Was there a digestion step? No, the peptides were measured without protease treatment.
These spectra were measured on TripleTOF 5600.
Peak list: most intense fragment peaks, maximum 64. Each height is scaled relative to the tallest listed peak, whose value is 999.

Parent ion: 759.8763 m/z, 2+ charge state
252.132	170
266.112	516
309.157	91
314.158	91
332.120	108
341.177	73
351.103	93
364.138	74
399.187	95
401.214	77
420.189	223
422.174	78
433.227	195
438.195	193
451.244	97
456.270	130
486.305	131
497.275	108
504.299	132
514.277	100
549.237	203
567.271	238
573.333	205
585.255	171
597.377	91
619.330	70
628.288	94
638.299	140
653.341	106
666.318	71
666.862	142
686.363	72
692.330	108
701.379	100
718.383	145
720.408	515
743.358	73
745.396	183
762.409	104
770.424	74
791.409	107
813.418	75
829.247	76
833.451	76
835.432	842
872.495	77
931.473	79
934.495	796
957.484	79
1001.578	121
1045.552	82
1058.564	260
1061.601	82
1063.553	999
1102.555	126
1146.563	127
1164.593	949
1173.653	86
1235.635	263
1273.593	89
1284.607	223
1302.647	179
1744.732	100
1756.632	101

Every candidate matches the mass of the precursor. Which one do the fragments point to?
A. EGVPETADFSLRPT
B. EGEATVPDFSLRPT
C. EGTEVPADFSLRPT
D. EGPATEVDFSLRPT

EGPATEVDFSLRPT, choice D. Count the b and y ions that match: 7 for A, 7 for B, 8 for C and 12 for D.

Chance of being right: 99%
Interpreted peaks: b3-H2O = 266.11, internal PATE = 399.19, b5-H2O = 438.20, y4 = 486.31, internal FSLR = 504.30, y5 = 573.33, b6 = 585.26, b7-H2O = 666.32, y12^2+ = 666.86, y13-H2O^2+ = 686.36, y6 = 720.41, y7 = 835.43, y8 = 934.50, y9-H2O = 1045.55, y9 = 1063.55, b11 = 1146.56, y10 = 1164.59, y11 = 1235.64, b12-H2O = 1284.61, b12 = 1302.65